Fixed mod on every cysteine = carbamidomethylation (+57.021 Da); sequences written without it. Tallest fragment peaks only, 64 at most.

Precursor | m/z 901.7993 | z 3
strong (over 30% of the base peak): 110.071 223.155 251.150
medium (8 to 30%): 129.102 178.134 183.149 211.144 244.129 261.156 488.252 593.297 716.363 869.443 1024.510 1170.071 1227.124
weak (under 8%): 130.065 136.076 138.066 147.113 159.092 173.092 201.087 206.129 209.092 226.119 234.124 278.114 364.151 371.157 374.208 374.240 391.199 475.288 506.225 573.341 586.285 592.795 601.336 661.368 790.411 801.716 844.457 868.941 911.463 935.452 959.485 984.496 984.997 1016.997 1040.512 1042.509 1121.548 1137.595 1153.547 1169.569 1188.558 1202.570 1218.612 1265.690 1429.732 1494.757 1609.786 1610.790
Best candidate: HLPIYNLDKDNDKISFEWTINK, probability 99%
Error: +2.1 ppm
Share of listed intensity explained: 74%
Bonds covered: 14 of 21
Measured neutral mass: 2702.376 Da
Residues whose order the peaks leave open: H1-L2, P3-Y5, N6-D8, N11-D12, S15-F16
Peak labels: 110.071 = imm H, 129.102 = y1-18, 136.076 = imm Y, 147.113 = y1, 159.092 = imm W, 183.149 = internal LP-28, 211.144 = internal LP, 223.155 = a2, 244.129 = y2-17, 251.150 = b2, 261.156 = y2, 278.114 = internal YN, 364.151 = internal SFE, 374.208 = internal PIY, 374.240 = y3, 391.199 = internal IYN, 475.288 = y4, 488.252 = internal PIYN, 506.225 = internal YNLD, 601.336 = internal PIYNL, 661.368 = y5, 716.363 = internal PIYNLD, 790.411 = y6, 869.443 = y14^2+, 1024.510 = y8, 1040.512 = y17^2+, 1137.595 = y9, 1218.612 = y20-17^2+, 1227.124 = y20^2+, 1265.690 = y10, 1494.757 = y12, 1609.786 = y13, 1610.790 = y13 isotope

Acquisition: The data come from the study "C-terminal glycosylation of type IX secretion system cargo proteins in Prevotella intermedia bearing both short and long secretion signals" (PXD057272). Biological source: Prevotella intermedia ATCC 25611 = DSM 20706. Conditions of this sample: strain: ATCC 25611; medium: brain-heart infusion and tryptic soy broth with hemin, vitamin K and cysteine; time: 24 h growth. Cleaved with trypsin. Instrument of acquisition: Orbitrap Fusion Lumos.